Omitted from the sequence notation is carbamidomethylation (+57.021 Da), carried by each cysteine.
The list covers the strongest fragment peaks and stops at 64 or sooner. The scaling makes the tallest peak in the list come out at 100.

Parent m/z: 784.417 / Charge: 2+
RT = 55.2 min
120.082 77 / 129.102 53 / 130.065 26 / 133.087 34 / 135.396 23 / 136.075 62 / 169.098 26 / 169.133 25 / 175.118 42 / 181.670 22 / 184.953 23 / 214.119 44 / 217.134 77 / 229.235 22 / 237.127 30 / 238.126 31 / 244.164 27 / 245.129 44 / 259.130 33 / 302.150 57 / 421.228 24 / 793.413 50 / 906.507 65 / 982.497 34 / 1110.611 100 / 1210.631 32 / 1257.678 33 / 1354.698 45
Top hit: VNPFGFIETPYRK (probable, 90%)
Elemental formula: C75H110N18O19
Calculated monoisotopic mass: 1566.8195 Da
Share of listed intensity explained: 61%
Cleavages seen: 5 of 12
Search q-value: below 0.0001
Stretches of unproven order: V1-N2, G5-F6, E8-K13
Ion assignments:
| m/z | ion |
|---|---|
| 793.413 | y6 |
| 906.507 | y7 |
| 1110.611 | y9 |
| 1257.678 | y10 |
| 1354.698 | y11 |
| 214.119 | b2 |
| 129.102 | y1-H2O |
| 217.134 | int PF-CO |
| 245.129 | int PF |
| 302.150 | int PFG |
| 120.082 | Imm-F |
| 136.075 | Imm-Y |

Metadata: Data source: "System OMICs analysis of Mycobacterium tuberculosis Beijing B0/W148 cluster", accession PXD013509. The sample material stems from Mycobacterium tuberculosis. Sample details: material: cells; medium: Middlebrook 7H9 with OADC; extract: whole-cell lysate, in-gel trypsin digest. Digestion protease: trypsin. What were the spectra measured on? Q Exactive.